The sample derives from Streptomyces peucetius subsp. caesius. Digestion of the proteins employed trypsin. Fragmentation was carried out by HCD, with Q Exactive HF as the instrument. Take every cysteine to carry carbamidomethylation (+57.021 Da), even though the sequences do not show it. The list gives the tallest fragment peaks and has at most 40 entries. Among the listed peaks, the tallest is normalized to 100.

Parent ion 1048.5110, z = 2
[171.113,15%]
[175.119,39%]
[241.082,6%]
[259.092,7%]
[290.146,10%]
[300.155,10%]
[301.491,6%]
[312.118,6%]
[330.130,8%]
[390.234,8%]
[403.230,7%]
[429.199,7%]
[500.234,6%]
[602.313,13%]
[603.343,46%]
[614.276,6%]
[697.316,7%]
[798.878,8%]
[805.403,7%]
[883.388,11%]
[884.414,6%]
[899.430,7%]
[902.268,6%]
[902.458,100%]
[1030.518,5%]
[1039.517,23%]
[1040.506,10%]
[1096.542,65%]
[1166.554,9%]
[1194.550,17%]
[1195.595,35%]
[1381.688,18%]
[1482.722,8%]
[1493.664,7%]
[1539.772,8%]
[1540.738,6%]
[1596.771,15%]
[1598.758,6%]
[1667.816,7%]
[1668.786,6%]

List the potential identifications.
AVEEAGGTWVGHPSDTVIDR - secure

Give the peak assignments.
y1 (175.12); y2 (290.15); y3 (403.23); y5 (603.34); y7 (805.40); y8 (902.46); y9 (1039.52); y10 (1096.54); y11 (1195.60); y12 (1381.69); y13 (1482.72); y14 (1539.77); y15 (1596.77); y16 (1667.82); b2 (171.11); b3 (300.16); b4 (429.20); b5 (500.23); b7 (614.28); b12 (1194.55); b15 (1493.66); b8-H2O (697.32); b9-H2O (883.39); a12 (1166.55); internal EE-H2O (241.08); internal EE (259.09); internal EEA-H2O (312.12); internal EEA (330.13)